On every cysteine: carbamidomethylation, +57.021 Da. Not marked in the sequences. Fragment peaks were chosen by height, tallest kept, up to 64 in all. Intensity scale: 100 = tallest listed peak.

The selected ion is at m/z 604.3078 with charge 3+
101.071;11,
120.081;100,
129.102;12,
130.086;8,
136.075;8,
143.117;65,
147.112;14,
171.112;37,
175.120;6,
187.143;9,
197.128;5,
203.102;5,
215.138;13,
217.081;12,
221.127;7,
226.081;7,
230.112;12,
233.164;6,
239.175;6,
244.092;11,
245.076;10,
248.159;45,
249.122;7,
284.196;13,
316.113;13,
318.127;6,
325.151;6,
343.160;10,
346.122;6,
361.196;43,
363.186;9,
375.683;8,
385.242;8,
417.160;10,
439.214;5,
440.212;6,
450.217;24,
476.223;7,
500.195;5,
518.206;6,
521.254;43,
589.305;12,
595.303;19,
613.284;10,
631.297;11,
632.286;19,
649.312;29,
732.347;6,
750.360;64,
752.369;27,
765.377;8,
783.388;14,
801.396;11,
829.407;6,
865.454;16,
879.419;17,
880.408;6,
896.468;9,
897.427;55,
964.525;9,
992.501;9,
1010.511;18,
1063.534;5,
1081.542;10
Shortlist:
* GLLTTDEALFTQASDTK - almost certain
Modified residues: none
Molecular formula: C78H127N19O30
Monoisotopic mass: 1809.8996 Da
Precursor mass error: +1.1 ppm
Explained intensity: 78%
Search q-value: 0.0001
Measured neutral mass: 1809.902 Da
Order taken from the database: G1-L2, T5-E7
Assigned peaks: imm(Q) at 101.07 | imm(F) at 120.08 | y1-H2O at 129.10 | y1-NH3 at 130.09 | a2 at 143.12 | y1 at 147.11 | b2 at 171.11 | int. LT-CO at 187.14 | int. LT-H2O at 197.13 | int. TT at 203.10 | int. LT at 215.14 | int. TD at 217.08 | int. FT-CO at 221.13 | int. TQ at 230.11 | int. DE at 245.08 | y2 at 248.16 | int. FT at 249.12 | b3 at 284.20 | int. DEA at 316.11 | int. TTD at 318.13 | int. TDE at 346.12 | y3 at 363.19 | y7^2 at 375.68 | b4 at 385.24 | int. TDEA at 417.16 | y8-H2O^2 at 440.21 | y4 at 450.22 | y5 at 521.25 | y6-H2O at 631.30 | y6-NH3 at 632.29 | y6 at 649.31 | y7-H2O at 732.35 | y7 at 750.36 | b8-H2O at 783.39 | b8 at 801.40 | y8-H2O at 879.42 | y8-NH3 at 880.41 | b9-H2O at 896.47 | y8 at 897.43 | y9-H2O at 992.50 | y9 at 1010.51 | y10-H2O at 1063.53 | y10 at 1081.54

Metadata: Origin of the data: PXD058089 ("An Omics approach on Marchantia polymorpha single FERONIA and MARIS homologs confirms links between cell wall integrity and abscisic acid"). The sample analysed here came from Marchantia polymorpha. The sample: run type: fraction series; material: thallus with rhizoids; pooled conditions: Tak-1, Tak-2, Mpfer-1, Mpmri-1; extract: strong cation exchange fractionation; fraction: SCX fraction 7. Protease for the digest: trypsin. Instrument and fragmentation method: Q Exactive Plus, HCD.